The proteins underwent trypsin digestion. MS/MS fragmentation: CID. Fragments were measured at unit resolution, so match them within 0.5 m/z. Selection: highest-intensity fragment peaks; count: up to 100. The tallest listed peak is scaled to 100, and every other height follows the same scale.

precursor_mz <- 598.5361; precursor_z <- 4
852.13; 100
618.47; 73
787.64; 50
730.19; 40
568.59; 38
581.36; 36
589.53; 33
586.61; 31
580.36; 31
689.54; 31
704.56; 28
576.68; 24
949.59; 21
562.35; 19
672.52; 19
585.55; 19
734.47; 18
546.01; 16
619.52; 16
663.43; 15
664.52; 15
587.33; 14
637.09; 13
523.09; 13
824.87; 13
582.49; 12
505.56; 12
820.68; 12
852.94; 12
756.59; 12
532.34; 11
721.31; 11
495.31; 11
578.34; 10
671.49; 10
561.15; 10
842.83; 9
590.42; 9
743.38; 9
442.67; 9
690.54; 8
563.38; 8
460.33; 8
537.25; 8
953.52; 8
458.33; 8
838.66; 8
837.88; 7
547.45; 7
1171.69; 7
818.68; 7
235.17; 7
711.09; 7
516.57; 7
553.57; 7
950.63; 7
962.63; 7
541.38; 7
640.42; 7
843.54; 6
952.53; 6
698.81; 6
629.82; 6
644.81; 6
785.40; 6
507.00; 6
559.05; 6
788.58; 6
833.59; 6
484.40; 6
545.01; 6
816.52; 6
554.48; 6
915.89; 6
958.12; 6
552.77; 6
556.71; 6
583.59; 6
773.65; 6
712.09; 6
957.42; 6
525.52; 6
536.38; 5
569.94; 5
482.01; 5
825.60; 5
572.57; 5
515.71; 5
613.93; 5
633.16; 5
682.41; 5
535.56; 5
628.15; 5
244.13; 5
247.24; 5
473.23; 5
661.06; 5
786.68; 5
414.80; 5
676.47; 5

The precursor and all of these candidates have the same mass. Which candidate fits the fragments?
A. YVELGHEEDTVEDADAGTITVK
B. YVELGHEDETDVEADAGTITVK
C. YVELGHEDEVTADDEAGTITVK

Selected: C, YVELGHEDEVTADDEAGTITVK. Per candidate, the matched b and y ions number 16 for A, 15 for B and 19 for C.

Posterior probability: 99%
Fragment ions:
460.33 y4
618.47 y6
689.54 y7
562.35 b5
1171.69 b10
586.61 b10++
637.09 b11++
730.19 b13++
787.64 b14++
852.13 b15++
663.43 b12-H2O++
235.17 a2
671.49 y7-H2O or a6
672.52 b12++ or y7-NH3
563.38 b5 13C
619.52 y6 13C
690.54 y7 13C